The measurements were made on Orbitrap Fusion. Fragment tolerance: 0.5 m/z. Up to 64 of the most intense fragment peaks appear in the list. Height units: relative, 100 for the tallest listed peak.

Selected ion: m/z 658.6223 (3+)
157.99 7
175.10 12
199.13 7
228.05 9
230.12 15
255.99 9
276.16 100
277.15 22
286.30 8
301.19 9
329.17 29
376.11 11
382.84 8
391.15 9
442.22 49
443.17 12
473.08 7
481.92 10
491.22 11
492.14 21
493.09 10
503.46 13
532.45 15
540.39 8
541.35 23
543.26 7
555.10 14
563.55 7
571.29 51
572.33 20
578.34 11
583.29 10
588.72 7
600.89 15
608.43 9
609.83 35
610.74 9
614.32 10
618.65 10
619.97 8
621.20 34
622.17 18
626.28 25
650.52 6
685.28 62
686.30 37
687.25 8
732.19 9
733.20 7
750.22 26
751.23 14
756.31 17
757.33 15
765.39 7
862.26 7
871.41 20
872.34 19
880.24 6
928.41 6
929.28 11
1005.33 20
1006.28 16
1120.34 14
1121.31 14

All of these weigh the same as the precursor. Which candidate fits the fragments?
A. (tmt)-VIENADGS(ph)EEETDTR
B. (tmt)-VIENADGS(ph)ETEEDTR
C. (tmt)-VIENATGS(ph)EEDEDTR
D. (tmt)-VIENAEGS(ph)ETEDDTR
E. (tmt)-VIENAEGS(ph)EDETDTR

Select A ((tmt)-VIENADGS(ph)EEETDTR). Matched b and y ion counts: 15 for A, 13 for B, 10 for C, 9 for D and 11 for E.

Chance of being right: 0.99
Explained peaks: 157.99 (y(1)-17), 175.10 (y(1)), 276.16 (y(2)), 301.19 (a(1)), 329.17 (b(1)), 391.15 (y(3)), 442.22 (b(2)), 443.17 (b(2) iso1), 492.14 (y(4)), 571.29 (b(3)), 572.33 (b(3) iso1), 609.83 (y(10)(2+)), 621.20 (y(5)), 622.17 (y(5) iso1), 626.28 (p-98(3+)), 685.28 (b(4)), 732.19 (y(6)-18), 750.22 (y(6)), 751.23 (y(6) iso1), 756.31 (b(5)), 862.26 (y(7)-17), 871.41 (b(6)), 928.41 (b(7)), 1005.33 (y(9)-98), 1006.28 (y(9)-98 iso1), 1120.34 (y(10)-98)